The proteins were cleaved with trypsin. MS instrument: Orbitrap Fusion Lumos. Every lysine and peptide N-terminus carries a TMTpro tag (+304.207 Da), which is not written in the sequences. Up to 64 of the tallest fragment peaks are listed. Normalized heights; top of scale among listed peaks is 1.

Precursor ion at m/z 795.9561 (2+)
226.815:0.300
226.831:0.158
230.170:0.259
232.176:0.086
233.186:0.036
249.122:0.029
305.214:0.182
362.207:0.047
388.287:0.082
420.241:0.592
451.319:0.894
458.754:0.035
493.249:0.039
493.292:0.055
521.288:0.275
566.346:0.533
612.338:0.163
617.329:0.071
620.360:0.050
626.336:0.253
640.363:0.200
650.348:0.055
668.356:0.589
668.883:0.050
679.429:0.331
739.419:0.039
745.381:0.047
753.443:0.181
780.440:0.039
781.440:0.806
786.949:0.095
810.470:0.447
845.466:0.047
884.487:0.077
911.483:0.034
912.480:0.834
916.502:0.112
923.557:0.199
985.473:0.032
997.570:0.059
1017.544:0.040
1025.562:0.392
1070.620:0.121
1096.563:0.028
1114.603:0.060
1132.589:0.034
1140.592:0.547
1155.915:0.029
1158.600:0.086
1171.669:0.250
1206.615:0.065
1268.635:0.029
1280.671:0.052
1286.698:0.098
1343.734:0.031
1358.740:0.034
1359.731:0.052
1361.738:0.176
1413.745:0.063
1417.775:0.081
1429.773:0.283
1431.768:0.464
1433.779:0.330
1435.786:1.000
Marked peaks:
mz,ion
451.319,y1+ +K
566.346,y2+ +D
679.429,y3+ +I
810.470,y4+ +M
923.557,y5+ +L
1070.620,y6+ +F
1171.669,y7+ +T
420.241,b1+ +D
521.288,b2+ +T
668.356,b3+ +F
781.440,b4+ +L
912.480,b5+ +M
1025.562,b6+ +I
1140.592,b7+ +D
650.348,b3-H2O+
493.292,a2+
640.363,a3+
753.443,a4+
884.487,a5+
997.570,a6+
786.949,prec-H2O++
249.122,int TF
362.207,int TFL
493.249,int TFLM
305.214,tag ion
Peptide call: DTFLMIDK
Assignment confidence: very high, 99%
Modifications: only the fixed ones
Error: -0.5 ppm
Intensity explained: 61%
Cleavages seen: 7 of 7
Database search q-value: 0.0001